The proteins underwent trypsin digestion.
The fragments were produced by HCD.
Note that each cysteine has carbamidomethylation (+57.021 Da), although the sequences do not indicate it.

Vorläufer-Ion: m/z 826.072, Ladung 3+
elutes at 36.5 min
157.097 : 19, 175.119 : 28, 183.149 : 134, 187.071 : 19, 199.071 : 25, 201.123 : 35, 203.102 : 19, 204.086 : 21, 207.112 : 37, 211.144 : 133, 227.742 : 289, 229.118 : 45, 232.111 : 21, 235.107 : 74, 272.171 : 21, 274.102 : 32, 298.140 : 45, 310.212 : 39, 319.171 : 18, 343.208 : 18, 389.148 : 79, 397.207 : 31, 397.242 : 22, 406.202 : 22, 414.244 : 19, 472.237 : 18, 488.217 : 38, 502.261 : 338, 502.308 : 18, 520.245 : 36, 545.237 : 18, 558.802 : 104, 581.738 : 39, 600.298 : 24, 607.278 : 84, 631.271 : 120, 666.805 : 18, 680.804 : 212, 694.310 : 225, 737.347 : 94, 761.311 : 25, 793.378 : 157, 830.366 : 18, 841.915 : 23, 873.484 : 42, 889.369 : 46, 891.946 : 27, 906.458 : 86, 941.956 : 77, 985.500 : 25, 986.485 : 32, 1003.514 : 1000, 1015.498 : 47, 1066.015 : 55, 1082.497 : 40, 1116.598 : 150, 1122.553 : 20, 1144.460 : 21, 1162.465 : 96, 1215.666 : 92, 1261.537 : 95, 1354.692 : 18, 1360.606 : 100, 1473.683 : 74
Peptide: VECVGSEGASEGVVLPLVSSNSGSR (99%)
Share of listed intensity explained: 69%; Order not fixed by the main ion series: V1-E2, S6-E7, G8-A9, S10-G12, G23-S24
Marked peaks: 157.097 [int VG] | 175.119 [y(1)] | 183.149 [int LP-CO] | 187.071 [int EG] | 201.123 [a(2)] | 211.144 [int LP] | 229.118 [b(2)] | 274.102 [int GSE] | 310.212 [int VLP] | 319.171 [y(3)] | 389.148 [b(3)] | 397.242 [int PLVS] | 406.202 [y(4)] | 488.217 [b(4)] | 502.261 [y(10)^2] | 520.245 [y(5)] | 545.237 [b(5)] | 558.802 [y(11)^2] | 607.278 [y(6)] | 694.310 [y(7)] | 761.311 [b(7)] | 793.378 [y(8)] | 889.369 [b(9)] | 906.458 [y(9)] | 985.500 [y(10)-H2O] | 986.485 [y(10)-NH3] | 1003.514 [y(10)] | 1116.598 [y(11)] | 1144.460 [b(12)-H2O] | 1162.465 [b(12)] | 1215.666 [y(12)] | 1261.537 [b(13)] | 1360.606 [b(14)] | 1473.683 [b(15)]